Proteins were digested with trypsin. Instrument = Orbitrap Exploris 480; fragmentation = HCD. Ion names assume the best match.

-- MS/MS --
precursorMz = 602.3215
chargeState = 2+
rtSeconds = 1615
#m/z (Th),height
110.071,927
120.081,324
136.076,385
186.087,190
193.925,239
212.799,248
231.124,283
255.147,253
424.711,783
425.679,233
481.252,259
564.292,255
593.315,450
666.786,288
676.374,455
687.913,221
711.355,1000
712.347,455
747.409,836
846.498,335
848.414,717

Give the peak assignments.
110.071,imm. H
120.081,imm. F
424.711,y(6)++
481.252,y(7)++
564.292,y(4)+
593.315,precursor-H2O++
711.355,y(5)+
848.414,y(6)+

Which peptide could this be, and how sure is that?
ELLHFFNQR
Assignment confidence: good
Runners-up: none found

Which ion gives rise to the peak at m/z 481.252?
The annotation at m/z 481.252 is y(7)++, which stands for the last 7 residues (LHFFNQR), charge 2+.

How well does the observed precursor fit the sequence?
m/z (calc) = 602.3171; error = +7.3 ppm.